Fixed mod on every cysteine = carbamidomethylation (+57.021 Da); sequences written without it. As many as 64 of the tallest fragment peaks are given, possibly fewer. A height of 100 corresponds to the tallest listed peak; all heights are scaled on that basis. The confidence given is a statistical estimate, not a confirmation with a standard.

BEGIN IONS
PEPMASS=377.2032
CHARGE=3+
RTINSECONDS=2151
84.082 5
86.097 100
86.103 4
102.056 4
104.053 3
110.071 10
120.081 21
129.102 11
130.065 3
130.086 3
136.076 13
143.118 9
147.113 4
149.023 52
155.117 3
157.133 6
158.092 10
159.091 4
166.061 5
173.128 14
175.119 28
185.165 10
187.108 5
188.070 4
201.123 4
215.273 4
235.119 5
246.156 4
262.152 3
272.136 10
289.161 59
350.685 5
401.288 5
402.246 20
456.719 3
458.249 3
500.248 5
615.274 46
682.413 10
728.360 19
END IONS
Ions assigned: 175.12 = y1 +R, 289.16 = y3 +GG, 402.25 = y4 +L, 458.25 = y8^2+, 500.25 = b4, 615.27 = b5 +D, 728.36 = b6 +L, 158.09 = y1-NH3, 272.14 = y3-NH3, 187.11 = a2, 86.10 = imm. L/I, 102.06 = imm. E
Peptide matches:
* DVREDLLGGR | 99%
Molecular formula: C46H80N16O17 | Precursor mass error: -0.9 ppm | Intensity explained: 58% | Backbone bonds with an ion: 6 of 9 | Source protein: Phytoene synthase (FRAAL1429, Q0RQT6) | Order not shown by the fragments: D1-V2, R3-E4

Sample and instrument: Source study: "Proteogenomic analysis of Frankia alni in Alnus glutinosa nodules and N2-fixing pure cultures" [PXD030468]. Source species: Frankia alni. Sample details: strain: ACN14a. Cleaved with trypsin. Spectra were acquired on Q Exactive HF.